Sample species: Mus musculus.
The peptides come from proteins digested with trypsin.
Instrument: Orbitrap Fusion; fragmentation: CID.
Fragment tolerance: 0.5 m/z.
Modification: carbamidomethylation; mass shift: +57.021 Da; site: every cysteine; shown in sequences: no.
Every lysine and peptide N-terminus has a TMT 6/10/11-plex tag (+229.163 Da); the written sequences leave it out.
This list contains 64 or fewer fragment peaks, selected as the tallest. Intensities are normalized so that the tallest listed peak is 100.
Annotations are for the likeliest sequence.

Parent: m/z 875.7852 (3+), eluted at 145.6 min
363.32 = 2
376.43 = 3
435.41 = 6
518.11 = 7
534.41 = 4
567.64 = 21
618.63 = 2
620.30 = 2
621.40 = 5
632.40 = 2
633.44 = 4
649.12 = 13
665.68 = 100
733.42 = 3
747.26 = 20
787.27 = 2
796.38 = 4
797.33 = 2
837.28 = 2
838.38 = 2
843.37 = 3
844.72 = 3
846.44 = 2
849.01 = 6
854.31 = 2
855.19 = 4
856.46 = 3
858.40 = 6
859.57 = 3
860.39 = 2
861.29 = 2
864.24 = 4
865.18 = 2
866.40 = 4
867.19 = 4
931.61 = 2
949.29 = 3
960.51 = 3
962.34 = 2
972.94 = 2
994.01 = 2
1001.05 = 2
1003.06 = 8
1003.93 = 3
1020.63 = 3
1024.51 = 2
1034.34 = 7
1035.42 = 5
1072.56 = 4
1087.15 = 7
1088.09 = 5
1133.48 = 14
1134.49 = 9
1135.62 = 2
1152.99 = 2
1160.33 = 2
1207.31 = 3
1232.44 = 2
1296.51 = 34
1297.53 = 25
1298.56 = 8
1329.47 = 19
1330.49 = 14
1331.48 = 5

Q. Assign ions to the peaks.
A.
m/z 665.68: y12^2
m/z 1296.51: b9
m/z 1297.53: b9 iso1
m/z 747.26: y13^2
m/z 1329.47: y12
m/z 1330.49: y12 iso1
m/z 1133.48: b8
m/z 649.12: b9^2
m/z 1134.49: b8 iso1
m/z 1003.06: b16^2
m/z 1034.34: b7
m/z 1035.42: b7 iso1
m/z 621.40: y5
m/z 796.38: y14^2
m/z 733.42: b4
m/z 949.29: y8
m/z 1232.44: y11
m/z 620.30: b3

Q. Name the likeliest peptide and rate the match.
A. YQVLDGEVYPPSVEQASVLM[+15.9949]R (prob. 99%)

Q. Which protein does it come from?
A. Prostaglandin G/H synthase 1 (Ptgs1, P22437), residues 256 to 276.

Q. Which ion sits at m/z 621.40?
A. The signal at m/z 621.40 is annotated y5: the last 5 residues (SVLMR), charge 1+.

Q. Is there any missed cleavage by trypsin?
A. None were missed.

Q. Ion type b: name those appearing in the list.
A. b3, b4, b7, b8, b9 and b16.